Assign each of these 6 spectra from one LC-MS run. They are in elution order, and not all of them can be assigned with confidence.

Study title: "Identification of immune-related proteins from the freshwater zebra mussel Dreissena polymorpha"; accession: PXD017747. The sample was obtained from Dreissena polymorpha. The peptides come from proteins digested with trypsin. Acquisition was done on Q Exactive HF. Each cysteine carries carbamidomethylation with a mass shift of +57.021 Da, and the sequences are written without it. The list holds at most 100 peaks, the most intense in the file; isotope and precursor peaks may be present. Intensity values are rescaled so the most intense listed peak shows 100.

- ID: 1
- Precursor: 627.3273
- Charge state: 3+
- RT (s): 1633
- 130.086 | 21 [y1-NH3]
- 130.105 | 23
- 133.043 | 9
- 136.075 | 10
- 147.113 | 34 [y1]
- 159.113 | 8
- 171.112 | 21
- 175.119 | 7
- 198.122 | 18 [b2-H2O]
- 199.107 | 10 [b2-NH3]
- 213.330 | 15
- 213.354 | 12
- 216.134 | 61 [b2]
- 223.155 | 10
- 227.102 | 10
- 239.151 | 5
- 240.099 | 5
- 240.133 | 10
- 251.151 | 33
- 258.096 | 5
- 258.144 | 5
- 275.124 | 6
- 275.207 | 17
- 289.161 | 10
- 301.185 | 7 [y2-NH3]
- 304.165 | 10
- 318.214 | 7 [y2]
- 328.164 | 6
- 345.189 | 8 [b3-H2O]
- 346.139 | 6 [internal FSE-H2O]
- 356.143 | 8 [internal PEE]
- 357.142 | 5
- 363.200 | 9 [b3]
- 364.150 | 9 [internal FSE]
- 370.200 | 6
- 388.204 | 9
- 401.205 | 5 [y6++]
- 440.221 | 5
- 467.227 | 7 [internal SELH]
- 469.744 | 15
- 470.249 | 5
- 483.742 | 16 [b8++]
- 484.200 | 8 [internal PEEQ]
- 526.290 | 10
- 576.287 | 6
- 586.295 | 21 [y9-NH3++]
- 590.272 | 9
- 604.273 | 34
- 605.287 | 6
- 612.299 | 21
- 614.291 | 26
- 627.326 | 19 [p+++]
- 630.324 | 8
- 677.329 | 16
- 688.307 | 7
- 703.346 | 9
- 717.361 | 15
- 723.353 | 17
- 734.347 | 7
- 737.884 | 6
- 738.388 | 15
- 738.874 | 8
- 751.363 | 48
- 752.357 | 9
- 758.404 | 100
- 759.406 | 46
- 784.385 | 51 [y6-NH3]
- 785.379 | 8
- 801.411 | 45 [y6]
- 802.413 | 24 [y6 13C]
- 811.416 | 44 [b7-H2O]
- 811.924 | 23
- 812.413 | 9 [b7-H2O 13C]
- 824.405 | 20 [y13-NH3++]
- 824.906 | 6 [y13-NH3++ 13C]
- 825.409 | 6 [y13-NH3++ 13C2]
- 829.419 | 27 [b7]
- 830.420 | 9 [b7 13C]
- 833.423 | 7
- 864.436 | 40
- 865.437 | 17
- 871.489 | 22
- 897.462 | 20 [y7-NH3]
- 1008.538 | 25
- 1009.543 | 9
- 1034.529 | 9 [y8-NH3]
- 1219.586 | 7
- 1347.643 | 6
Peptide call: SKFSELHHLPEEQK(carb)K
P(correct): 50%
Also possible: SK(carb)FSELHHLPEEQKK (prob. 10%); (carb)-SKFSELHHLPEEQKK (prob. 5%)
The doubt is over which residue is modified.

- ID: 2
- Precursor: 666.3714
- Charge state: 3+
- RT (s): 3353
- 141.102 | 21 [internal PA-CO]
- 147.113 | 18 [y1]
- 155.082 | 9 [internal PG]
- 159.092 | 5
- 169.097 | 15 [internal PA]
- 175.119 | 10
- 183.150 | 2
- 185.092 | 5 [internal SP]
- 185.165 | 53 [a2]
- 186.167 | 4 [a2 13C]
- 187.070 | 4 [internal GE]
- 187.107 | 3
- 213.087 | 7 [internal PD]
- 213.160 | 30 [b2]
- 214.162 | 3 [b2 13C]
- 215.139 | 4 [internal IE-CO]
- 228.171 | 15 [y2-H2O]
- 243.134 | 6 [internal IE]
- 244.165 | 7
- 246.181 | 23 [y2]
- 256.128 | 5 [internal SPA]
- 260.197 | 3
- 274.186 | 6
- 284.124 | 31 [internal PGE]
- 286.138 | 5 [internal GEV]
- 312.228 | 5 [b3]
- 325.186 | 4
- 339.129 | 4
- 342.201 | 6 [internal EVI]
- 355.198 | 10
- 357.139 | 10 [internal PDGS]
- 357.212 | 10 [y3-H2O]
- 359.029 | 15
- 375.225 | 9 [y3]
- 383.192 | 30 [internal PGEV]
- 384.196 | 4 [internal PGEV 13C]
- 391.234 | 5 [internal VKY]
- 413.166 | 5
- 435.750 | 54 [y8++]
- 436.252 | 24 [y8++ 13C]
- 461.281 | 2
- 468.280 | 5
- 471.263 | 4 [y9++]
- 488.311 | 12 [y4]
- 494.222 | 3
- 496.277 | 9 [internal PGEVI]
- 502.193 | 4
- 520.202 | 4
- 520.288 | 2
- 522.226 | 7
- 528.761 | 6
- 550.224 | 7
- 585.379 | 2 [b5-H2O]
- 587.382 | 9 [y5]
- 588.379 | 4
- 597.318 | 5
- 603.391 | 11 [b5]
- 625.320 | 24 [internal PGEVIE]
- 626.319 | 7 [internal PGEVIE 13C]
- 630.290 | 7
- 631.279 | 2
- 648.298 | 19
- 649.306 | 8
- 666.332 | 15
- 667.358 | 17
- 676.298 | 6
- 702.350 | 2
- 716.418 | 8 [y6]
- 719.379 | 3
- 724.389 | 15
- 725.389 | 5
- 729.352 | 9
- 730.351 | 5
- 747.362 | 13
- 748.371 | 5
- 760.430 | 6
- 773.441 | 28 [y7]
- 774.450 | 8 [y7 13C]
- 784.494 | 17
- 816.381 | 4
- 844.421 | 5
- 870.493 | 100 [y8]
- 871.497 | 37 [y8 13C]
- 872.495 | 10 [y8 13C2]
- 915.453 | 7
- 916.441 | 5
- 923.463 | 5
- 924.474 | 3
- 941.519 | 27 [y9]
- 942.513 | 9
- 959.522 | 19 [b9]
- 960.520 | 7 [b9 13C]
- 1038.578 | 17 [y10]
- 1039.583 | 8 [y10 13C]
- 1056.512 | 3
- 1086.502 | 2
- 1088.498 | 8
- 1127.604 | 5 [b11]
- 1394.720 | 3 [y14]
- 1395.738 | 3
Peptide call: VIVKYPDGSPAPGEVIEVK
P(correct): 75%

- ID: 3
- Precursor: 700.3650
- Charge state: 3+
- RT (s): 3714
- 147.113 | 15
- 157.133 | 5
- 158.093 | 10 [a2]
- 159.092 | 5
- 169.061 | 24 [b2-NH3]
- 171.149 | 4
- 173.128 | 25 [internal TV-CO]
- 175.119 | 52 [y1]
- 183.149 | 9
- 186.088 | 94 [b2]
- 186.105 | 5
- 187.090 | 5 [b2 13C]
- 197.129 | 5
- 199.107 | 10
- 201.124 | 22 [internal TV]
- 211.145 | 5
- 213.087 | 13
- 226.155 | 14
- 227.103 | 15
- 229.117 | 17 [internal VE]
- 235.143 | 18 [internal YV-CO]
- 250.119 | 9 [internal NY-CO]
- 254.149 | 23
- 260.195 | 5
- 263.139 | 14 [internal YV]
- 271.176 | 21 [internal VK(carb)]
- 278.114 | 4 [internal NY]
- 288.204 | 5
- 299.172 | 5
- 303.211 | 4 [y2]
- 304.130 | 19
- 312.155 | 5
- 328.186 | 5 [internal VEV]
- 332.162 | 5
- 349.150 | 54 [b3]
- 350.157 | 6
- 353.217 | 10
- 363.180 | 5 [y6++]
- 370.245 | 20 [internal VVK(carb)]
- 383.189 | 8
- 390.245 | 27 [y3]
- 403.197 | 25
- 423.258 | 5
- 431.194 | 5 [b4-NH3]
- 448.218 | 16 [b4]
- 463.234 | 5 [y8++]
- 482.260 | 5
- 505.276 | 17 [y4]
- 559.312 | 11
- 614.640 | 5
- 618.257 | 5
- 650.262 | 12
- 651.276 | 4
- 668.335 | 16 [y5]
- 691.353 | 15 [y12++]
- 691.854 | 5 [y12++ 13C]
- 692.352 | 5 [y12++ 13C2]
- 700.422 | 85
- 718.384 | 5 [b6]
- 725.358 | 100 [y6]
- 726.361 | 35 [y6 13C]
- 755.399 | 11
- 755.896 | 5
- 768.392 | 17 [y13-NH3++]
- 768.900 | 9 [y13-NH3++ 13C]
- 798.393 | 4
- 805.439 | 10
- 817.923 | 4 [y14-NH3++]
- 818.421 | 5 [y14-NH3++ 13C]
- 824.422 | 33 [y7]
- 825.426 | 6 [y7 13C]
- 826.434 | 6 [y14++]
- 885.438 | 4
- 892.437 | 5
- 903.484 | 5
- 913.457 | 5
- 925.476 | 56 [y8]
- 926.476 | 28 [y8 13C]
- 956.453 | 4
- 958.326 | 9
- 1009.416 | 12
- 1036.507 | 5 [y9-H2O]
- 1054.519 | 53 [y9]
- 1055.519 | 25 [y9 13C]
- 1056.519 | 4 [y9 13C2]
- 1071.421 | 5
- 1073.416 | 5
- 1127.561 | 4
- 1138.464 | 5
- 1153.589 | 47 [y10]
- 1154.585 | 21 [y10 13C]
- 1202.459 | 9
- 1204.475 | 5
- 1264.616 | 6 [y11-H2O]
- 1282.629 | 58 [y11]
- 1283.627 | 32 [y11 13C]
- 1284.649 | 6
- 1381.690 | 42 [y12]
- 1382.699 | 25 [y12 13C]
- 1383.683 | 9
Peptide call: ANYVVK(carb)VEVETVGYDSKR
P(correct): 90%
Protein match: Alpha-macroglobulin receptor-binding domain-containing protein (DPMN_187016, A0A9D4DN83); Protein's organism: Dreissena polymorpha

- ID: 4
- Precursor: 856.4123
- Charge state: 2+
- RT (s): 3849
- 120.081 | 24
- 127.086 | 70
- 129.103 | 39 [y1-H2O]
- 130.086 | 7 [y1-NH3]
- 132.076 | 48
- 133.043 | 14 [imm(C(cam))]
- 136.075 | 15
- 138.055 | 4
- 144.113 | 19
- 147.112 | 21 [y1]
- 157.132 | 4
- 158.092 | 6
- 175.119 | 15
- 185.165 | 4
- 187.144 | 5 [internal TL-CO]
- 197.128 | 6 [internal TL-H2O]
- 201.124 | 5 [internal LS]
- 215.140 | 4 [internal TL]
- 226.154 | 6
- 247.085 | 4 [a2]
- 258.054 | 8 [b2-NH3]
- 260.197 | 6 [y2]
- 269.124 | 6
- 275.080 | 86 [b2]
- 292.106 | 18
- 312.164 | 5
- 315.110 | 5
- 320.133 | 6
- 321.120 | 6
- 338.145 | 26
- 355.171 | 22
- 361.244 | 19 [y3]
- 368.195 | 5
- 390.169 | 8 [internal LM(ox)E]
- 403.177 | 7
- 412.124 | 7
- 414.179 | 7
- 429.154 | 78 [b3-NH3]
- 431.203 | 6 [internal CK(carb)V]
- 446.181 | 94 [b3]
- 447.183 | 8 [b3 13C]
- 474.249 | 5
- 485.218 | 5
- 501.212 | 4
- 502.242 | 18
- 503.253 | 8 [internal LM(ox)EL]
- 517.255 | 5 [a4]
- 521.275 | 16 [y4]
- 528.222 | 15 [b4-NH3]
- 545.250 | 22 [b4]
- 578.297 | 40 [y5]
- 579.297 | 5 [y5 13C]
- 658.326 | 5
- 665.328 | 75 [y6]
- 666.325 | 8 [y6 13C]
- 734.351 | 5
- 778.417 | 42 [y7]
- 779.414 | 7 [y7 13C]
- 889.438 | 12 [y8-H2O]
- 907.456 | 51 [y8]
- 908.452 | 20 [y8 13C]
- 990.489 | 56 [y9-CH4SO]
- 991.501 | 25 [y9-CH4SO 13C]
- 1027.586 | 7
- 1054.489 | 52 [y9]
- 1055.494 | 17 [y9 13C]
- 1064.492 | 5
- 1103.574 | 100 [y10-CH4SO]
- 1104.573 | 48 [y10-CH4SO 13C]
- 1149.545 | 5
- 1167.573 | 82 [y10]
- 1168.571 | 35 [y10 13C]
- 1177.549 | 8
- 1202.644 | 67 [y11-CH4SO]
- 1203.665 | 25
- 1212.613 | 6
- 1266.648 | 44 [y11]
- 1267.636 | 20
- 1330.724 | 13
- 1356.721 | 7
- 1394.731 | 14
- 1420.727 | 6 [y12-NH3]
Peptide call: NCK(carb)VLM(ox)ELSGCTLK
P(correct): 90%
Protein match: Vitellogenin domain-containing protein (DPMN_192633, A0A9D4BFA6); Protein's organism: Dreissena polymorpha

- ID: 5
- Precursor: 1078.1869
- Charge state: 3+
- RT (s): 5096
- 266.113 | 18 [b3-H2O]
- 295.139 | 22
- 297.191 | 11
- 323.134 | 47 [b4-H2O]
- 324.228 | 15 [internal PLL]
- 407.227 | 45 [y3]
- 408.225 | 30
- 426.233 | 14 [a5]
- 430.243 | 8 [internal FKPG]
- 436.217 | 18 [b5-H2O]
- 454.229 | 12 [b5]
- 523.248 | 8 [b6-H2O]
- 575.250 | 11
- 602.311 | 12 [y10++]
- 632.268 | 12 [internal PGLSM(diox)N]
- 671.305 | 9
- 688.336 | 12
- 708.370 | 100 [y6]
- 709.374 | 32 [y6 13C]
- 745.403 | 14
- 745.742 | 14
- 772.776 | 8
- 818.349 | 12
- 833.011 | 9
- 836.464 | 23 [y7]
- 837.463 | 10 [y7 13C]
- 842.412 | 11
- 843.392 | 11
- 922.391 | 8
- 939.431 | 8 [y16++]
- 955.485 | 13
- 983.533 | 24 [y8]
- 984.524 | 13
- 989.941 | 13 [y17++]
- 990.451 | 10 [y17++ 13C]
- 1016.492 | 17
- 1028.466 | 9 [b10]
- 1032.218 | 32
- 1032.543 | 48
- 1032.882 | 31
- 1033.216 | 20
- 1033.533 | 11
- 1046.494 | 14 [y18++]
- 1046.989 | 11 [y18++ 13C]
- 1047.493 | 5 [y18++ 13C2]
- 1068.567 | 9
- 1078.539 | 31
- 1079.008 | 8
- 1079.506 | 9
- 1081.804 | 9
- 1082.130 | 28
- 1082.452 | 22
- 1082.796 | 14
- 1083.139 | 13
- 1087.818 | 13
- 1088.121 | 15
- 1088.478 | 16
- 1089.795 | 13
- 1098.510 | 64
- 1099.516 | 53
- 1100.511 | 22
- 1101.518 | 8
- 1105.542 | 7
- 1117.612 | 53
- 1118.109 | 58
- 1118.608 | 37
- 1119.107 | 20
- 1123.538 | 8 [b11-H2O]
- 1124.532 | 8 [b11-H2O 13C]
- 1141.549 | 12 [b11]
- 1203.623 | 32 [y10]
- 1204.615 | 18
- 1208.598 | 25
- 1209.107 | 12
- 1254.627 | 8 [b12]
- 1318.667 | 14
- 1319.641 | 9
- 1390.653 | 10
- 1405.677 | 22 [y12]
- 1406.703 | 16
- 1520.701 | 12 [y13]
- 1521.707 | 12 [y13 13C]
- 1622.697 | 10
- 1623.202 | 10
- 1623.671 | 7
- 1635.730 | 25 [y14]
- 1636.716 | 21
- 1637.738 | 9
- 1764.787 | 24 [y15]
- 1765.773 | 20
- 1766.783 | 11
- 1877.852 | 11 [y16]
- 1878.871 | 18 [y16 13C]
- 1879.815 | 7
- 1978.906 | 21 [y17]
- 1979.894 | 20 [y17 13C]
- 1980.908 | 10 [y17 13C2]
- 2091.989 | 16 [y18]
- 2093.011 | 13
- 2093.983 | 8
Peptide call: EGPGLSM(diox)NPLLLTLEDDSDGYFKPGFPYK
P(correct): 85%

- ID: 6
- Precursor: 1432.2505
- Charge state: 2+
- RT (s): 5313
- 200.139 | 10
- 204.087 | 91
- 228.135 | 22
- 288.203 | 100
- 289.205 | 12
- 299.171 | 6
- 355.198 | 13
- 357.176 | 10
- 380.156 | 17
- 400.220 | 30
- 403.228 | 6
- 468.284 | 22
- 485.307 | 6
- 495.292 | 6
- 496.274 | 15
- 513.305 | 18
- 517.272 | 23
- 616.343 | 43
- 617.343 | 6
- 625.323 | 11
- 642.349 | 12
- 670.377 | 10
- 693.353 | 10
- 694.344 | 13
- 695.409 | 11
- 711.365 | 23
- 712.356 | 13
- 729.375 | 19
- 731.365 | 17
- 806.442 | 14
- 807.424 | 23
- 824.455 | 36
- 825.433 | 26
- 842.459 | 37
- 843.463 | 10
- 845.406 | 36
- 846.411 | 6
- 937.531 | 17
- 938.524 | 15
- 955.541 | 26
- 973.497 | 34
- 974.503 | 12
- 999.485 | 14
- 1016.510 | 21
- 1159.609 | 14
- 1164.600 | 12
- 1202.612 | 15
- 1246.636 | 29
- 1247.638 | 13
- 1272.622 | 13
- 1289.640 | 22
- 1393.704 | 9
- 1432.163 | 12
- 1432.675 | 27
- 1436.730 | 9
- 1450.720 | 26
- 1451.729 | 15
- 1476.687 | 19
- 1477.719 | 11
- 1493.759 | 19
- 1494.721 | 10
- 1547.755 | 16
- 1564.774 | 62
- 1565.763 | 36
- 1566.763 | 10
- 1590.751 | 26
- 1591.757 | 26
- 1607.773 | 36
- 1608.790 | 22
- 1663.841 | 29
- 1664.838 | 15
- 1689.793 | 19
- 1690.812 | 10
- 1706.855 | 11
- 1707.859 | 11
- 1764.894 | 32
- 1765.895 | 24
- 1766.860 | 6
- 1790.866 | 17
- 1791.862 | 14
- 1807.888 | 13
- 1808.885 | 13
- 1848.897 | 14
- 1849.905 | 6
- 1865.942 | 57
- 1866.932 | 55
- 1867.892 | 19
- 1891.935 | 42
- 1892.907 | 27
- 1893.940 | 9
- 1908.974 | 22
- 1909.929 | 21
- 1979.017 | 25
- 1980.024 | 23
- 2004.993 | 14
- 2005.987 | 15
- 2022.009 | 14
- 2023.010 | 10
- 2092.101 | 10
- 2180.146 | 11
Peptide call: none found